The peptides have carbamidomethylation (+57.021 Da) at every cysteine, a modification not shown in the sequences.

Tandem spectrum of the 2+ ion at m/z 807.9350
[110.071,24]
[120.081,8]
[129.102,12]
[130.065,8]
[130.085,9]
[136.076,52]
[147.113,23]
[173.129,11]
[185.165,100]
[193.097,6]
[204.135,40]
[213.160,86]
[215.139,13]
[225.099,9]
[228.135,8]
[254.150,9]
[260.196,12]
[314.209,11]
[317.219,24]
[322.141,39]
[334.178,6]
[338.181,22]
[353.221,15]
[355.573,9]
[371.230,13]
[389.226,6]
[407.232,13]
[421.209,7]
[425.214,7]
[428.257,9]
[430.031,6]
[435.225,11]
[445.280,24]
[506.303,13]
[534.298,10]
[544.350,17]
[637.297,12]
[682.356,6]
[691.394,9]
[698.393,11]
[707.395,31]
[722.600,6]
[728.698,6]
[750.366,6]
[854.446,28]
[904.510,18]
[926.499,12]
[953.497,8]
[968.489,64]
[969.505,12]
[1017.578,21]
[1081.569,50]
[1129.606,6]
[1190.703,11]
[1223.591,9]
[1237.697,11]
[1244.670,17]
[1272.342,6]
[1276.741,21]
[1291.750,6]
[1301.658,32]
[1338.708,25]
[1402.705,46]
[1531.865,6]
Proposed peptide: VLTGYLNYM(ox)VQLGK
How sure: 99%
Calculated mass: 1613.8487 Da | Mass error: +4.2 ppm | Share of listed intensity explained: 65% | Neutral mass: 1613.855 Da | Order taken from the database: V1-L2, Y8-M9
Annotated peaks: 129.102 y1-18 | 130.085 y1-17 | 136.076 imm(Y) | 147.113 y1 | 185.165 a2 | 204.135 y2 | 213.160 b2 | 215.139 internal LT | 228.135 internal LN | 314.209 b3 | 317.219 y3 | 322.141 internal TGY | 334.178 internal GYL | 353.221 b4-18 | 371.230 b4 | 435.225 internal LTGY | 445.280 y4 | 534.298 b5 | 544.350 y5 | 854.446 y7 | 968.489 y8 | 1017.578 y9-64 | 1081.569 y9 | 1301.658 y11 | 1338.708 y12-64 | 1402.705 y12

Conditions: The analysed material came from Homo sapiens. Proteins were cut into peptides with trypsin. The experiment used HCD for fragmentation.